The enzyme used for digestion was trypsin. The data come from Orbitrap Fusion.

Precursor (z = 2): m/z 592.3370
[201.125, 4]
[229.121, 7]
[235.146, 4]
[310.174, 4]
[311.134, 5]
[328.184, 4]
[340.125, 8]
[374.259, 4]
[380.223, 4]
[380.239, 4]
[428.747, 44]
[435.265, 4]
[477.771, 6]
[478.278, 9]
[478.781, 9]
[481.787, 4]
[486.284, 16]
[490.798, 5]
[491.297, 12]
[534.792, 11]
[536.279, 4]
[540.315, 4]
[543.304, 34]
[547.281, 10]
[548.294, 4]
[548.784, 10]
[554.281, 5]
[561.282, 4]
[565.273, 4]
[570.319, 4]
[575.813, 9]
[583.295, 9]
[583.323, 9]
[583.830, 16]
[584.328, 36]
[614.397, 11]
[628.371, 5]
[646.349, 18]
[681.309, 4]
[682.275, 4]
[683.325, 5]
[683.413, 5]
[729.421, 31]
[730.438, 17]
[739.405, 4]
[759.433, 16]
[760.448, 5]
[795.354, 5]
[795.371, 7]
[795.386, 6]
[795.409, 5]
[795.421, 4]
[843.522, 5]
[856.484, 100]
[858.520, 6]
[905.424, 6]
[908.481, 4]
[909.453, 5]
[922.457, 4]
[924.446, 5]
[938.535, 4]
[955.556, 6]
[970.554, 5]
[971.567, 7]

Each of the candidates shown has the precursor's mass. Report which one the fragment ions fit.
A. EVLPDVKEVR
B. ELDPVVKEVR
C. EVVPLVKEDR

Chosen: C (EVVPLVKEDR). Number of matched b and y ions: 4 for A, 1 for B and 10 for C.

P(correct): 99%
Labelled peaks: 856.484 -> y7, 428.747 -> y7^2, 646.349 -> y5, 583.830 -> precursor-NH3^2, 759.433 -> y6, 547.281 -> y4, 478.781 -> y8^2 13C, 478.278 -> y8^2, 583.323 -> precursor-H2O^2, 229.121 -> b2, 955.556 -> y8, 938.535 -> y8-NH3, 328.184 -> b3, 201.125 -> a2, 380.223 -> y6^2, 310.174 -> b3-H2O